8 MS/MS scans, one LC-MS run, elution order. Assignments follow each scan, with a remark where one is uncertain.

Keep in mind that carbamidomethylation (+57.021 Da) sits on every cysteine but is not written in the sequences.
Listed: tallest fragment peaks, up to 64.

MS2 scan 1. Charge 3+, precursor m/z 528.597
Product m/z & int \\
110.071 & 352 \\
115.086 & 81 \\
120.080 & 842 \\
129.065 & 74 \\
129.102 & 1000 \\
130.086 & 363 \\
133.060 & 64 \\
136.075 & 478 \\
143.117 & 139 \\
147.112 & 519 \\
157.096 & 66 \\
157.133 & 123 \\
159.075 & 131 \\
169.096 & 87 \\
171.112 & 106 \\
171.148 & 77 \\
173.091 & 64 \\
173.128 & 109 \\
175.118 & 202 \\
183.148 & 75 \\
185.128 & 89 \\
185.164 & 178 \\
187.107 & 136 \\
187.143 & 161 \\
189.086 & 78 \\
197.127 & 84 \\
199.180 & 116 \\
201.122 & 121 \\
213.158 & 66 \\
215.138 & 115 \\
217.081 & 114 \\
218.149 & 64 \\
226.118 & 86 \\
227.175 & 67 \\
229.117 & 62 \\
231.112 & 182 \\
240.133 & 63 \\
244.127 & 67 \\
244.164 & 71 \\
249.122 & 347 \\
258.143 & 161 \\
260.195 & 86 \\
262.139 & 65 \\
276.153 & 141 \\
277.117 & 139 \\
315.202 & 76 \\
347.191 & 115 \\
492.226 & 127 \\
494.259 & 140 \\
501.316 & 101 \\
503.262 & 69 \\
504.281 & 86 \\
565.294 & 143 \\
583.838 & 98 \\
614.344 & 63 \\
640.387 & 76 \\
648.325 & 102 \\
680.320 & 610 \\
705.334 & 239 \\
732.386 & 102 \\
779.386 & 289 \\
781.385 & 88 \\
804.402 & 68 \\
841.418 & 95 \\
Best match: NKIM(ox)FEVGGVSEEK at M+1
Assignment confidence: secure
Intensity explained: 39%
Fragment annotation:
147.112,y1
276.153,y2
492.226,y4
648.325,y6
705.334,y7
804.402,y8
503.262,b4
779.386,b6
129.102,y1-H2O
130.086,y1-NH3
258.143,y2-H2O
226.118,b2-NH3
244.127,internal GVS
120.080,imm(F)

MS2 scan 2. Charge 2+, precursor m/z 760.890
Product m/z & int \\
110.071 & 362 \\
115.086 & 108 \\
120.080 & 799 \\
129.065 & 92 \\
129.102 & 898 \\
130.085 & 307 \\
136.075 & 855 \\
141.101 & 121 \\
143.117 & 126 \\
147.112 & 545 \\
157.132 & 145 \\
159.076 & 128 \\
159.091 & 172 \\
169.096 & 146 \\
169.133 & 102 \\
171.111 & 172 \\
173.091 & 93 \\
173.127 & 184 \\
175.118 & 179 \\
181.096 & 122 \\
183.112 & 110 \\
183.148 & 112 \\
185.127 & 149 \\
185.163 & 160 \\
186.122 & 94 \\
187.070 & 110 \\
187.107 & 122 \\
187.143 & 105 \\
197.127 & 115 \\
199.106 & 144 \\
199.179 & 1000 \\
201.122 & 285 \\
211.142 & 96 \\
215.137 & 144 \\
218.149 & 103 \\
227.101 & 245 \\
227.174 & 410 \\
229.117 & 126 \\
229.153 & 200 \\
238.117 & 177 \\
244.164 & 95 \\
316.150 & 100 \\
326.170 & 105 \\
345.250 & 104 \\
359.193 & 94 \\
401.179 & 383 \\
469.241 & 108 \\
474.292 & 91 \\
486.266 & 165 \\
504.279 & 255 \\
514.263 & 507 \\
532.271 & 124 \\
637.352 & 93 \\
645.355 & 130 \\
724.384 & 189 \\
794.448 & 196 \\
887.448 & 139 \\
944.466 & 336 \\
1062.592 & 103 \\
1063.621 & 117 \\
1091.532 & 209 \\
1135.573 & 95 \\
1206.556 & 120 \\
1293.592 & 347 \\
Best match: ILSDFGYSYEVVK at M+1
Assignment confidence: secure
Intensity explained: 54%
Fragment annotation:
147.112,y1
345.250,y3
474.292,y4
637.352,y5
724.384,y6
887.448,y7
944.466,y8
1091.532,y9
1206.556,y10
1293.592,y11
227.174,b2
129.102,y1-H2O
130.085,y1-NH3
229.153,y2-NH3
199.179,a2
173.127,internal LS-CO
183.112,internal LS-H2O
201.122,internal LS
229.117,internal EV
316.150,internal LSD
120.080,imm(F)
136.075,imm(Y)

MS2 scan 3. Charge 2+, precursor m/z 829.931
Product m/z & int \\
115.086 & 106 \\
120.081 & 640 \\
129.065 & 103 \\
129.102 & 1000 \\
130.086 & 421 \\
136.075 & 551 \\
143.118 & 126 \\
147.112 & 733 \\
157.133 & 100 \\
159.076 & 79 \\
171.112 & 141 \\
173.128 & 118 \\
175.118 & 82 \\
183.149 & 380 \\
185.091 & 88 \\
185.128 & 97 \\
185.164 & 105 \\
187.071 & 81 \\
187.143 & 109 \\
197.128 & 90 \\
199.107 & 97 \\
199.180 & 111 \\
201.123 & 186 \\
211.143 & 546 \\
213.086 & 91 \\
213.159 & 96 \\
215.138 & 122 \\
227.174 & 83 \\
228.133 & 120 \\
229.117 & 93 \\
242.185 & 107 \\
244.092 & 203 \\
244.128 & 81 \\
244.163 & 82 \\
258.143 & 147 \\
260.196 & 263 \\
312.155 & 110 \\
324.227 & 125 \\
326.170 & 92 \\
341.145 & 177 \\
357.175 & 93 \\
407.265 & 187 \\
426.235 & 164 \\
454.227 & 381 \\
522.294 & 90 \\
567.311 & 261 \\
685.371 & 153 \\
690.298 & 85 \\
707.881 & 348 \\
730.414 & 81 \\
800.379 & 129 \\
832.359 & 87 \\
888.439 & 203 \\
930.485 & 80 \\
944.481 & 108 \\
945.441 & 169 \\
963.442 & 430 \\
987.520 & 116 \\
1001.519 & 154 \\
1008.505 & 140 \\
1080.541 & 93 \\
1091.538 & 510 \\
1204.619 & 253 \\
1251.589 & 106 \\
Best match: AGDPLIKYDYDFLK at M+1
Assignment confidence: secure
Intensity explained: 69%
Fragment annotation:
147.112,y1
260.196,y2
407.265,y3
522.294,y4
800.379,y6
963.442,y7
1091.538,y8
1204.619,y9
707.881,y11^2+
129.065,b2
244.092,b3
341.145,b4
454.227,b5
567.311,b6
1251.589,b11
129.102,y1-H2O
130.086,y1-NH3
242.185,y2-H2O
426.235,a5
183.149,internal PL-CO
185.091,internal DP-CO
199.180,internal LI-CO
211.143,internal PL
213.086,internal DP
227.174,internal LI
324.227,internal PLI
326.170,internal DPL
730.414,internal PLIKYD
120.081,imm(F)
136.075,imm(Y)

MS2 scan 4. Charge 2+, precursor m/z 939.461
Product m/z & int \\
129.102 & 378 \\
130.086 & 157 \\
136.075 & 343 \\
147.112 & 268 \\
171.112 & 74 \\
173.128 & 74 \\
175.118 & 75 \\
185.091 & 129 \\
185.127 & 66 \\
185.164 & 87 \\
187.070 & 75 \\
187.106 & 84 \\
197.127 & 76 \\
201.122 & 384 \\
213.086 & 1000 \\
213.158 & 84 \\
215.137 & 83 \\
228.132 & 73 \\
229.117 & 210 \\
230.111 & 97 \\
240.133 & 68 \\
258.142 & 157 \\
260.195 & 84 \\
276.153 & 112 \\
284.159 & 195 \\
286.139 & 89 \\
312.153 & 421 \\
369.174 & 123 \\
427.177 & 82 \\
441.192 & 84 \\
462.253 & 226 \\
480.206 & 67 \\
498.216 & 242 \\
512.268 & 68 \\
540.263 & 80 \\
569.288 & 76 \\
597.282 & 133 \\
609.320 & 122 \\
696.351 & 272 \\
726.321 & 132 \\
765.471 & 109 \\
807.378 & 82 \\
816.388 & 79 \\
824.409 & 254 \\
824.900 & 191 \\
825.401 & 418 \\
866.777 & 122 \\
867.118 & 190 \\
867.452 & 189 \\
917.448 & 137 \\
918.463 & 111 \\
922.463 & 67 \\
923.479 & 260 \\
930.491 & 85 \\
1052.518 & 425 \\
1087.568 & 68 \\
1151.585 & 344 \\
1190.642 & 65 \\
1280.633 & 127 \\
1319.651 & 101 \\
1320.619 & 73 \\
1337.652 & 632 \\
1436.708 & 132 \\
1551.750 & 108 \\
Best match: DLPDVGEVEVQSFSVEK at M+1
Assignment confidence: secure
Intensity explained: 75%
Fragment annotation:
147.112,y1
276.153,y2
462.253,y4
609.320,y5
696.351,y6
824.409,y7
923.479,y8
1052.518,y9
1151.585,y10
1280.633,y11
1337.652,y12
1436.708,y13
1551.750,y14
824.900,y15^2+
229.117,b2
441.192,b4
540.263,b5
597.282,b6
726.321,b7
129.102,y1-H2O
130.086,y1-NH3
258.142,y2-H2O
1320.619,y12-NH3
816.388,y15-NH3^2+
807.378,b8-H2O
201.122,a2
512.268,a5
569.288,a6
185.091,internal PD-CO
187.070,internal GE
187.106,internal SV
213.086,internal PD
228.132,internal VQ
286.139,internal VGE
312.153,internal PDV
369.174,internal PDVG
498.216,internal PDVGE
825.401,y15^2+ isotope

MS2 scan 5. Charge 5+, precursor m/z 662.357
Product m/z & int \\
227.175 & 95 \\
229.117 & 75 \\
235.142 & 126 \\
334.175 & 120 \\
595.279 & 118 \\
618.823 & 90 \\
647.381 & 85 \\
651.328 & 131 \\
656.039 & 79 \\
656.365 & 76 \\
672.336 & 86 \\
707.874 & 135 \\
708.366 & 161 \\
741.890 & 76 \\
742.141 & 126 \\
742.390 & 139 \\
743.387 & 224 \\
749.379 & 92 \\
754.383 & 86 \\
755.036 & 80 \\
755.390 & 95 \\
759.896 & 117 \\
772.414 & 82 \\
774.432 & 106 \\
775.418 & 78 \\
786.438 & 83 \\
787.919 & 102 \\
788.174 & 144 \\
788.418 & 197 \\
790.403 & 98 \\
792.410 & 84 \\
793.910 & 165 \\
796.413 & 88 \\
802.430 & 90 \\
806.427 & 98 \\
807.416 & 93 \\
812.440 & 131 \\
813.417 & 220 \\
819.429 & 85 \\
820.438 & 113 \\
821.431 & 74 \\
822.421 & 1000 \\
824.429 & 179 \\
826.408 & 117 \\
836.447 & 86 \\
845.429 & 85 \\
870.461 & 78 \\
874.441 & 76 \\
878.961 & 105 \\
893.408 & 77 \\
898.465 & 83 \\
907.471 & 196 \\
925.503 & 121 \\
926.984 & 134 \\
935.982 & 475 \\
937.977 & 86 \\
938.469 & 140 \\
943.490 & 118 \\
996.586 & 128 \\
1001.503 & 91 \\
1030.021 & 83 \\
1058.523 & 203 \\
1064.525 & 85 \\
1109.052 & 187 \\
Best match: SALAHDLKPILCIGEKLEEREAGTTNDVVK at M+1
Assignment confidence: uncertain
Could also be: SALAHDLKPILCIGEKLEEREAGTTN(deam)DVVK - outside chance
The 1 Da shift has two readings: isotope or deamidation.
Fragment annotation for the first candidate:
937.977,y17^2+
754.383,y20^3+
824.429,y22^3+
595.279,b6
708.366,b7
836.447,b8
651.328,y12-NH3^2+
819.429,b8-NH3
820.438,b8-NH3 isotope

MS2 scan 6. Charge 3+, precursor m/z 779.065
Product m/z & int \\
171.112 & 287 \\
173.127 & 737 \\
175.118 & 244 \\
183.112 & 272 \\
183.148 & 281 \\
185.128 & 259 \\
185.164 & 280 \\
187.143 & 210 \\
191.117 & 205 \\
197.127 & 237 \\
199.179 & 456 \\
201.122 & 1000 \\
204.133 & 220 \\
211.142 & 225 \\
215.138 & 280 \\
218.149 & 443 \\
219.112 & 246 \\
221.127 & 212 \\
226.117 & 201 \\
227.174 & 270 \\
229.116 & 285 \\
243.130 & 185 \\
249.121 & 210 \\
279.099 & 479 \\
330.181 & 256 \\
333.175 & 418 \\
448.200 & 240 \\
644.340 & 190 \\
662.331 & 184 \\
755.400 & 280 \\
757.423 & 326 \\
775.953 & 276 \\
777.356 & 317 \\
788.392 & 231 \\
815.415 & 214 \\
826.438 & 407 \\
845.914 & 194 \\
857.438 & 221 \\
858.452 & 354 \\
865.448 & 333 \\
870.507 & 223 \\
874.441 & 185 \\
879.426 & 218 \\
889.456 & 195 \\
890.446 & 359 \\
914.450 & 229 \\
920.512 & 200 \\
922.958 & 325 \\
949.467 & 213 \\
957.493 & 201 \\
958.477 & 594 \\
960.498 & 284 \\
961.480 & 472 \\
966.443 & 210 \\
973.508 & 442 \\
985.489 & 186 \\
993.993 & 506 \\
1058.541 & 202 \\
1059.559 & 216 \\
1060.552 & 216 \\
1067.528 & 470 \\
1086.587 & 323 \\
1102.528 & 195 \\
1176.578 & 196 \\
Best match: VTFAADTFFGFDRAVLKDEGK at M+1
Assignment confidence: probable
Intensity explained: 32%
Fragment annotation:
204.133,y2
333.175,y3
448.200,y4
865.448,y15^2+
922.958,y16^2+
958.477,y17^2+
993.993,y18^2+
1067.528,y19^2+
201.122,b2
914.450,y16-NH3^2+
949.467,y17-H2O^2+
985.489,y18-NH3^2+
183.112,b2-H2O
330.181,b3-H2O
173.127,a2

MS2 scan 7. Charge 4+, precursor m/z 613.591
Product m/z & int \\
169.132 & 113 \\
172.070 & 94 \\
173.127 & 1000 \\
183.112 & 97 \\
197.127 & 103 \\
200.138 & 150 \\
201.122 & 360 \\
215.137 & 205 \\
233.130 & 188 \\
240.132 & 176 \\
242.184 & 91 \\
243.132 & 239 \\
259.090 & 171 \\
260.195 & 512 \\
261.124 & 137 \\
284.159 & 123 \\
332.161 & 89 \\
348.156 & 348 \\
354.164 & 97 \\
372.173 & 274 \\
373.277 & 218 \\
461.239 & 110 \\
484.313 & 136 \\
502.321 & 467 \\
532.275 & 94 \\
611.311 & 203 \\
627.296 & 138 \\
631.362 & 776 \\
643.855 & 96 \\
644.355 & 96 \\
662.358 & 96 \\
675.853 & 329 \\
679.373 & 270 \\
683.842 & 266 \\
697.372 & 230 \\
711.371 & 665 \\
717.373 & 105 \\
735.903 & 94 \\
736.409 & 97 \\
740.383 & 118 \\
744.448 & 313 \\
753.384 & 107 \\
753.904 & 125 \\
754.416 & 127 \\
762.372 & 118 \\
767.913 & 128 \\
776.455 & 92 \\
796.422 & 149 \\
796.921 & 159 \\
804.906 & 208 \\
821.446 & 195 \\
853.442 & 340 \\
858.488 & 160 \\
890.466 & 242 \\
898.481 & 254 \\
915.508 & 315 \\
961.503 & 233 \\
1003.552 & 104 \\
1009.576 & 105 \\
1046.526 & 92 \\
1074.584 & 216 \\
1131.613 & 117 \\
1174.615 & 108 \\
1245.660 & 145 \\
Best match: SLM(ox)IAKIERYEAIGNLEEILK at M+2
Assignment confidence: secure
Intensity explained: 66%
Fragment annotation:
260.195,y2
373.277,y3
502.321,y4
631.362,y5
744.448,y6
858.488,y7
915.508,y8
201.122,b2
348.156,b3
461.239,b4
532.275,b5
675.853,b11^2+
711.371,b12^2+
767.913,b13^2+
796.422,b14^2+
853.442,b15^2+
242.184,y2-H2O
484.313,y4-H2O
898.481,y8-NH3
183.112,b2-H2O
284.159,b3-CH4SO
173.127,a2
172.070,internal GN
200.138,internal AK
215.137,internal IE-CO
233.130,internal LM(ox)-CO
243.132,internal IE
259.090,internal EE
261.124,internal LM(ox)
332.161,internal M(ox)IA
354.164,internal LEE-H2O
372.173,internal LEE
796.921,b14^2+ isotope

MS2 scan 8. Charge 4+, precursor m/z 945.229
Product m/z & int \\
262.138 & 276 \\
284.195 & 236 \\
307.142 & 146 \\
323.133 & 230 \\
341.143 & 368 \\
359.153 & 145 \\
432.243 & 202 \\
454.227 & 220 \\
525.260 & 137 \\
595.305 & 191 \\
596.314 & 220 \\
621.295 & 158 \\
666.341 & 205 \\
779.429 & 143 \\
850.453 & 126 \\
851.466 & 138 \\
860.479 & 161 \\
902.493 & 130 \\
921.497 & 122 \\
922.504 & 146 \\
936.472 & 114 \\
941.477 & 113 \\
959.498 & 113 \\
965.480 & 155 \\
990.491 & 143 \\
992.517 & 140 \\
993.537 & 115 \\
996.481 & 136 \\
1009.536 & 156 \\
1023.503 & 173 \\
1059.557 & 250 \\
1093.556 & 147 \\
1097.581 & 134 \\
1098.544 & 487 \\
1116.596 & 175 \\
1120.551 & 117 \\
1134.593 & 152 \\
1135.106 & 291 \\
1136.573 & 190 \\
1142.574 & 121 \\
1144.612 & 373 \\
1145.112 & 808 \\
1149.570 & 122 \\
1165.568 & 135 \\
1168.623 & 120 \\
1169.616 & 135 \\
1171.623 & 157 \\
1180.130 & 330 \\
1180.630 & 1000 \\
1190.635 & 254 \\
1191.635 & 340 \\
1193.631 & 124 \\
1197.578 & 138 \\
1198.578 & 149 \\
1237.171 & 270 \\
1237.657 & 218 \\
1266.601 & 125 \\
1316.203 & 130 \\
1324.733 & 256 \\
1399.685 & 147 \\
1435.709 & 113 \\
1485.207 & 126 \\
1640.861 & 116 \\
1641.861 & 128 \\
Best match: AIVAEPEVGLGPLHTTFDGRGNAYTTLFLDSQVCK at M+1
Assignment confidence: probable
Intensity explained: 16%
Fragment annotation:
307.142,y2
621.295,y5
996.481,y8
965.480,y17^2+
1197.578,y21^2+
1399.685,y25^2+
1098.544,y30^3+
284.195,b3
1059.557,b21^2+
1116.596,b22^2+

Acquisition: Peptides were generated by digestion with trypsin. Instrument: Q Exactive Plus, HCD.